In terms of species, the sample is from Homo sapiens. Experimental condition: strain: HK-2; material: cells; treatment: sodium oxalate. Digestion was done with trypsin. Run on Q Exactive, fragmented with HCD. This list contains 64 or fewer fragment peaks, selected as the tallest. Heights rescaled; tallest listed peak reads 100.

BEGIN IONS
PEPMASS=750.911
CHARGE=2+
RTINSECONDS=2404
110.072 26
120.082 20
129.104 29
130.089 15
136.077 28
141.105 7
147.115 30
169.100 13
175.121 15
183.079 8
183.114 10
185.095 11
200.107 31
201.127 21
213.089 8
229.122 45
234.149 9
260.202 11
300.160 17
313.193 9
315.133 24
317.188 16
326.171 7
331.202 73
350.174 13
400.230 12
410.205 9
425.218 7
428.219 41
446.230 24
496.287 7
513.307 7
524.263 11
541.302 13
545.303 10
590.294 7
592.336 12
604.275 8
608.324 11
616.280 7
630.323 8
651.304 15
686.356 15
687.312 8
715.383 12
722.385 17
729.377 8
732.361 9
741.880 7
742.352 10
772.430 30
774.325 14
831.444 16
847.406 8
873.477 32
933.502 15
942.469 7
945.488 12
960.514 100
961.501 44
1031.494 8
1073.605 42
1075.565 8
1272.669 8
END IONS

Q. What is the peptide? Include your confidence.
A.
1) LDAQLSTGGIVDPSK	firm

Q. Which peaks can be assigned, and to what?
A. 129.104 = y1-H2O+; 130.089 = y1-NH3+; 147.115 = y1+; 185.095 = internal PS; 200.107 = internal AQ; 201.127 = a2+; 213.089 = internal DP; 229.122 = b2+; 234.149 = y2+; 300.160 = b3+; 313.193 = y3-H2O+; 315.133 = internal DAQ; 331.202 = y3+; 410.205 = b4-H2O+; 428.219 = b4+; 446.230 = y4+; 513.307 = a5+; 541.302 = b5+; 545.303 = y5+; 592.336 = y12-H2O++; 729.377 = b7+; 772.430 = y8+; 873.477 = y9+; 960.514 = y10+; 1073.605 = y11+